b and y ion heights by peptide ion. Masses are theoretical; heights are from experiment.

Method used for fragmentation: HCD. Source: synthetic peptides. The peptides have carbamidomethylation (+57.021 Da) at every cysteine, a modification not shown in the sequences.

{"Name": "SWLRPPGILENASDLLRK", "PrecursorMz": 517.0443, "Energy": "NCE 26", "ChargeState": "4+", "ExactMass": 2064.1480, "peakList": [[147.113,1,"y1"],[265.195,1,"y4++"],[272.156,1,"b4++"],[274.119,18,"b2"],[303.214,1,"y2"],[320.682,1,"b5++"],[322.708,1,"y5++"],[366.224,1,"y6++"],[369.208,1,"b6++"],[386.887,1,"y10+++"],[387.203,1,"b3"],[397.719,1,"b7++"],[401.743,1,"y7++"],[416.298,1,"y3"],[454.261,1,"b8++"],[458.764,3,"y8++"],[508.291,1,"y14+++"],[510.803,1,"b9++"],[523.285,3,"y9++"],[529.382,1,"y4"],[543.304,1,"b4"],[560.325,11,"y15+++"],[575.324,1,"b10++"],[579.828,5,"y10++"],[598.019,100,"y16+++"],[632.346,1,"b11++"],[636.370,1,"y11++"],[640.355,1,"b17+++"],[640.357,1,"b5"],[644.409,2,"y5"],[660.046,6,"y17+++"],[664.880,1,"y12++"],[667.864,1,"b12++"],[711.380,1,"b13++"],[713.407,1,"y13++"],[731.441,4,"y6"],[761.933,2,"y14++"],[794.431,2,"b7"],[802.478,1,"y7"],[907.515,2,"b8"],[916.521,1,"y8"],[1020.599,1,"b9"],[1045.564,1,"y9"],[1149.641,1,"b10"],[1263.684,1,"b11"]]}

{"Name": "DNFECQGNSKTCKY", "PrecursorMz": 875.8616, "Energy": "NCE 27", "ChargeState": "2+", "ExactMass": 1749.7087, "peakList": [[230.077,100,"b2"],[310.176,48,"y2"],[377.146,62,"b3"],[470.207,35,"y3"],[506.188,43,"b4"],[571.254,46,"y4"],[623.271,27,"y10++"],[666.219,13,"b5"],[687.792,31,"y11++"],[699.349,27,"y5"],[761.327,74,"y12++"],[786.381,26,"y6"],[818.348,73,"y13++"],[900.424,18,"y7"],[957.446,63,"y8"],[1052.374,11,"b9"],[1085.504,24,"y9"],[1180.469,6,"b10"],[1245.535,58,"y10"],[1281.516,14,"b11"],[1374.578,19,"y11"],[1441.547,13,"b12"]]}

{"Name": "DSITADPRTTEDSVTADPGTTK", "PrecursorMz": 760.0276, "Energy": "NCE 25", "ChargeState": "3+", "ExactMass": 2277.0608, "peakList": [[147.113,1,"y1"],[203.066,9,"b2"],[248.160,2,"y2"],[316.150,10,"b3"],[395.701,5,"y8++"],[406.230,1,"y4"],[417.198,16,"b4"],[445.235,2,"y9++"],[488.235,4,"b5"],[503.282,60,"y5"],[594.281,3,"b11++"],[603.262,5,"b6"],[618.309,9,"y6"],[651.794,2,"b12++"],[689.346,16,"y7"],[695.310,6,"b13++"],[700.315,5,"b7"],[744.844,3,"b14++"],[790.394,46,"y8"],[795.368,4,"b15++"],[838.410,100,"y16++"],[889.463,5,"y9"],[895.924,15,"y17++"],[931.442,28,"y18++"],[976.495,4,"y10"],[981.966,81,"y19++"],[1038.508,6,"y20++"],[1058.511,2,"b10"],[1091.521,2,"y11"],[1187.554,2,"b11"],[1302.581,2,"b12"],[1389.613,4,"b13"],[1488.681,3,"b14"]]}

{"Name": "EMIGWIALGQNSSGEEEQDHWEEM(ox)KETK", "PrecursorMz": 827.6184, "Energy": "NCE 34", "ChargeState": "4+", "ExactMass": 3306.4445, "peakList": [[147.113,28,"y1"],[248.160,62,"y2"],[261.090,100,"b2"],[374.174,13,"b3"],[377.203,30,"y3"],[431.196,21,"b4"],[505.298,27,"y4"],[617.275,52,"b5"],[617.282,52,"y9++"],[652.333,16,"y5"],[730.359,19,"b6"],[738.825,7,"y11++"],[781.376,14,"y6"],[801.396,29,"b7"],[867.867,19,"y13++"],[910.419,25,"y7"],[932.389,11,"y14++"],[960.899,42,"y15++"],[1004.415,48,"y16++"],[1047.932,26,"y17++"],[1096.498,28,"y8"],[1104.953,29,"y18++"],[1197.493,28,"y20++"],[1233.557,22,"y9"],[1476.642,7,"y11"]]}

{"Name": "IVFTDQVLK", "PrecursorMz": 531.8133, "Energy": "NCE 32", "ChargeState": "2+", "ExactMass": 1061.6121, "peakList": [[147.113,4,"y1"],[213.160,41,"b2"],[260.197,6,"y2"],[352.203,1,"y6++"],[359.265,6,"y3"],[360.228,1,"b3"],[425.737,3,"y7++"],[461.276,1,"b4"],[475.271,1,"y8++"],[487.324,8,"y4"],[576.303,1,"b5"],[602.351,12,"y5"],[703.398,24,"y6"],[803.430,1,"b7"],[850.467,100,"y7"],[949.535,14,"y8"]]}

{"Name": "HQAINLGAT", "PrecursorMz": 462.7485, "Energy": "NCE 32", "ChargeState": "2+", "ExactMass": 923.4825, "peakList": [[120.066,44,"y1"],[191.103,12,"y2"],[225.627,4,"b4++"],[266.125,25,"b2"],[282.648,14,"b5++"],[337.162,14,"b3"],[339.190,15,"b6++"],[361.208,1,"y4"],[367.701,8,"b7++"],[450.246,19,"b4"],[475.251,1,"y5"],[564.289,100,"b5"],[659.372,1,"y7"],[677.373,11,"b6"],[734.394,39,"b7"],[787.431,1,"y8"],[805.432,9,"b8"]]}

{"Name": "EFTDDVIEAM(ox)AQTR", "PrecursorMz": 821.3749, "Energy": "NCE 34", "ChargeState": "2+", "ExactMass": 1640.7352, "peakList": [[175.119,19,"y1"],[276.167,15,"y2"],[277.118,26,"b2"],[378.166,6,"b3"],[404.225,10,"y3"],[468.234,2,"y8++"],[475.262,31,"y4"],[493.193,4,"b4"],[608.220,12,"b5"],[622.298,21,"y5"],[693.335,54,"y6"],[707.288,9,"b6"],[820.372,2,"b7"],[822.377,95,"y7"],[935.461,100,"y8"],[1034.530,21,"y9"],[1149.557,13,"y10"],[1264.584,14,"y11"],[1365.631,12,"y12"]]}

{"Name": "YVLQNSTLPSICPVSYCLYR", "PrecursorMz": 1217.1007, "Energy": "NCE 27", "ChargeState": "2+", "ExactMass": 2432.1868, "peakList": [[175.119,8,"y1"],[263.139,7,"b2"],[504.282,8,"b4"],[861.392,11,"y6"],[919.488,11,"b8"],[1057.514,20,"y8"],[1514.713,100,"y12"],[1627.797,11,"y13"],[1728.845,5,"y14"]]}

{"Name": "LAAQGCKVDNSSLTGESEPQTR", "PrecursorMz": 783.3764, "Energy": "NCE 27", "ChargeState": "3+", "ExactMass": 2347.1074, "peakList": [[175.119,4,"y1"],[185.128,23,"b2"],[251.143,6,"y4++"],[256.166,10,"b3"],[276.167,4,"y2"],[384.224,10,"b4"],[404.225,2,"y3"],[441.246,3,"b5"],[452.212,2,"y8++"],[472.237,2,"b9++"],[501.278,71,"y4"],[502.736,11,"y9++"],[529.258,8,"b10++"],[559.278,5,"y10++"],[572.774,7,"b11++"],[601.276,5,"b6"],[602.794,3,"y11++"],[616.290,11,"b12++"],[630.321,18,"y5"],[672.832,4,"b13++"],[717.353,54,"y6"],[723.356,15,"b14++"],[729.371,3,"b7"],[751.867,8,"b15++"],[816.388,4,"b16++"],[828.440,9,"b8"],[846.395,25,"y7"],[874.427,2,"y16++"],[903.417,100,"y8"],[924.426,4,"b18++"],[943.467,7,"b9"],[954.442,2,"y17++"],[982.953,11,"y18++"],[1004.464,87,"y9"],[1046.982,3,"y19++"],[1057.510,5,"b10"],[1082.500,10,"y20++"],[1117.548,13,"y10"],[1118.019,3,"y21++"],[1144.542,4,"b11"],[1204.580,6,"y11"],[1231.574,10,"b12"],[1291.612,2,"y12"],[1344.658,6,"b13"],[1502.727,2,"b15"]]}

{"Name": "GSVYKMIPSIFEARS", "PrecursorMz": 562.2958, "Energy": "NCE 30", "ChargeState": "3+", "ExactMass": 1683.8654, "peakList": [[106.050,4,"y1"],[145.061,4,"b2"],[244.129,2,"b3"],[262.151,2,"y2"],[305.153,13,"y5++"],[333.188,27,"y3"],[333.668,1,"b6++"],[361.695,2,"y6++"],[390.210,1,"b7++"],[407.193,4,"b4"],[438.736,2,"b8++"],[453.738,23,"y8++"],[462.231,39,"y4"],[482.252,2,"b9++"],[535.287,5,"b5"],[609.299,100,"y5"],[639.847,2,"y11++"],[666.328,22,"b6"],[712.368,4,"b13++"],[721.379,3,"y12++"],[722.383,20,"y6"],[779.412,37,"b7"],[809.415,22,"y7"],[906.468,22,"y8"],[963.497,17,"b9"],[1019.552,2,"y9"],[1076.581,6,"b10"],[1150.593,2,"y10"]]}

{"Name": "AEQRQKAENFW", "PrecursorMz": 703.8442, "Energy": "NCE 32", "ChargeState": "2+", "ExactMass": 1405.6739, "peakList": [[201.087,55,"b2"],[205.097,76,"y1"],[329.146,9,"b3"],[352.166,88,"y2"],[371.204,10,"b6++"],[406.722,21,"b7++"],[461.725,4,"y7++"],[466.208,7,"y3"],[471.244,92,"b8++"],[485.247,52,"b4"],[528.265,68,"b9++"],[601.799,75,"b10++"],[603.804,30,"y9++"],[613.305,56,"b5"],[666.288,4,"y5"],[668.326,4,"y10++"],[741.400,100,"b6"],[812.437,54,"b7"],[941.480,99,"b8"],[1055.523,85,"b9"],[1078.543,6,"y8"],[1202.591,16,"b10"],[1206.601,8,"y9"]]}

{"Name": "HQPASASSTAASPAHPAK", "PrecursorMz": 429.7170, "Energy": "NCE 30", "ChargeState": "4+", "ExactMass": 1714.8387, "peakList": [[147.113,46,"y1"],[217.611,5,"b4++"],[218.150,6,"y2"],[226.634,5,"y4++"],[261.127,4,"b5++"],[266.125,100,"b2"],[310.679,45,"y6++"],[315.203,53,"y3"],[354.195,23,"y7++"],[363.178,6,"b3"],[389.714,6,"y8++"],[425.233,8,"y9++"],[434.215,6,"b4"],[452.262,17,"y4"],[521.247,34,"b5"],[523.299,15,"y5"],[592.284,28,"b6"],[620.352,84,"y6"],[707.383,43,"y7"],[778.421,39,"y8"],[849.458,19,"y9"],[950.505,5,"y10"]]}

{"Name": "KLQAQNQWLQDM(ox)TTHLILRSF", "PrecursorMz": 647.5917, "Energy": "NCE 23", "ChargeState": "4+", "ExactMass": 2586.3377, "peakList": [[166.086,100,"y1"],[242.186,8,"b2"],[253.118,16,"y2"],[342.195,12,"b6++"],[370.245,12,"b3"],[406.225,16,"b7++"],[441.282,8,"b4"],[499.264,14,"b8++"],[522.303,6,"y4"],[530.948,10,"y13+++"],[555.806,6,"b9++"],[569.341,11,"b5"],[592.975,11,"y14+++"],[617.834,5,"y10++"],[619.836,4,"b10++"],[635.388,6,"y5"],[675.348,24,"y11++"],[683.383,13,"b6"],[716.362,4,"y17+++"],[739.377,55,"y12++"],[748.472,5,"y6"],[795.919,71,"y13++"],[811.442,36,"b7"],[888.959,35,"y14++"],[997.521,12,"b8"]]}